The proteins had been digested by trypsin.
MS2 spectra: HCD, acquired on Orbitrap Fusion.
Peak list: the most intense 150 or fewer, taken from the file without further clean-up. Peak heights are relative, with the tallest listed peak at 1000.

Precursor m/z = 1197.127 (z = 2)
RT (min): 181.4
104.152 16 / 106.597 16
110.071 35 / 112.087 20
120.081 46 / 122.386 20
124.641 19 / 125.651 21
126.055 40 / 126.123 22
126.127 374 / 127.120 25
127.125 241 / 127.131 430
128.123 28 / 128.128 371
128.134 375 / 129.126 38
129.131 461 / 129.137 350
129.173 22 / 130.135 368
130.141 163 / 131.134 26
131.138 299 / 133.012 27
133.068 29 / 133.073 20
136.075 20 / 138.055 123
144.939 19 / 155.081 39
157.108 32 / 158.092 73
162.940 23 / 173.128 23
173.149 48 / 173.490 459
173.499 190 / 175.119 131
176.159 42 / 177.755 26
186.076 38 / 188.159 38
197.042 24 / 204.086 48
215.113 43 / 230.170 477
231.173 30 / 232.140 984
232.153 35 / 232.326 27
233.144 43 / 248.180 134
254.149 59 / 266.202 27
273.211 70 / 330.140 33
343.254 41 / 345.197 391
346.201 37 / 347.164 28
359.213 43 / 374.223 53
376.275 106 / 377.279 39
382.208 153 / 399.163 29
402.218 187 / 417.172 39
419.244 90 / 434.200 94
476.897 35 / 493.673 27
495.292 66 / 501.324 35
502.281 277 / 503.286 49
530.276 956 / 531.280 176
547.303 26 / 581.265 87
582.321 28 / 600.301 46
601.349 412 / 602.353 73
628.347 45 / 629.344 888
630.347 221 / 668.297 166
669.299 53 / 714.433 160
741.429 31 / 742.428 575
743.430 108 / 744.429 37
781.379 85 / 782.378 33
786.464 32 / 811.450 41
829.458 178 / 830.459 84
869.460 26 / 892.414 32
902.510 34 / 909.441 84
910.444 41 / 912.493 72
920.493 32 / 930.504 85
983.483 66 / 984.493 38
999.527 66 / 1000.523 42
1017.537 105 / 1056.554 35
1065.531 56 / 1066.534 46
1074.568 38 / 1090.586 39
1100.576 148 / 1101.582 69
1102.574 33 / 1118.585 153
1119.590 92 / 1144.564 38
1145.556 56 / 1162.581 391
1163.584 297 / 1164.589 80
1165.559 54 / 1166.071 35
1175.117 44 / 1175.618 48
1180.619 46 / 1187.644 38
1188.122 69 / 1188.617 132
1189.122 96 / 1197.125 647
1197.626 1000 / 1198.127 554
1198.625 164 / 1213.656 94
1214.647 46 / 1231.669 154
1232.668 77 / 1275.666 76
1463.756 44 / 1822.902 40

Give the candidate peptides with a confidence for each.
(+229.16)-DGQVISTSTLPGVQISFSDGR, 0.99

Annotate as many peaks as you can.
{"175.12": "y1", "232.14": "y2", "347.16": "y3", "434.20": "y4", "581.27": "y5", "668.30": "y6", "781.38": "y7", "909.44": "y8", "1065.53": "y10", "1162.58": "y11", "1275.67": "y12", "1463.76": "y14", "345.20": "b1", "402.22": "b2", "530.28": "b3", "629.34": "b4", "742.43": "b5", "829.46": "b6", "930.50": "b7", "1017.54": "b8", "1118.59": "b9", "1231.67": "b10", "157.11": "y1-H2O", "158.09": "y1-NH3", "215.11": "y2-NH3", "330.14": "y3-NH3", "417.17": "y4-NH3", "892.41": "y8-NH3", "1144.56": "y11-H2O", "1145.56": "y11-NH3", "811.45": "b6-H2O", "912.49": "b7-H2O", "999.53": "b8-H2O", "1100.58": "b9-H2O", "1213.66": "b10-H2O", "374.22": "a2", "502.28": "a3", "601.35": "a4", "714.43": "a5", "902.51": "a7", "1090.59": "a9", "1188.12": "precursor-H2O++", "1188.62": "precursor-NH3++", "1197.13": "precursor++", "155.08": "internal PG", "254.15": "internal PGV", "382.21": "internal PGVQ", "495.29": "internal PGVQI", "582.32": "internal PGVQIS", "112.09": "R-NH3 immonium", "120.08": "F immonium", "230.17": "tag ion", "126.12": "reporter", "126.13": "reporter", "127.12": "reporter", "127.13": "reporter", "127.13": "reporter", "128.12": "reporter", "128.13": "reporter", "128.13": "reporter", "129.13": "reporter", "129.13": "reporter", "129.14": "reporter", "130.14": "reporter", "130.14": "reporter", "131.13": "reporter", "131.14": "reporter", "231.17": "tag ion iso1", "233.14": "y2 iso1", "346.20": "b1 iso1", "503.29": "a3 iso1", "531.28": "b3 iso1", "602.35": "a4 iso1", "630.35": "b4 iso1", "669.30": "y6 iso1", "743.43": "b5 iso1", "744.43": "b5 iso2", "782.38": "y7 iso1", "830.46": "b6 iso1", "910.44": "y8 iso1", "1000.52": "b8-H2O iso1", "1066.53": "y10 iso1", "1101.58": "b9-H2O iso1", "1119.59": "b9 iso1", "1163.58": "y11 iso1", "1164.59": "y11 iso2", "1189.12": "precursor-NH3++ iso1", "1197.63": "precursor++ iso1", "1198.13": "precursor++ iso2", "1198.63": "precursor++ iso3", "1232.67": "b10 iso1"}

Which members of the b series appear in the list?
b1, b2, b3, b4, b5, b6, b7, b8, b9 and b10.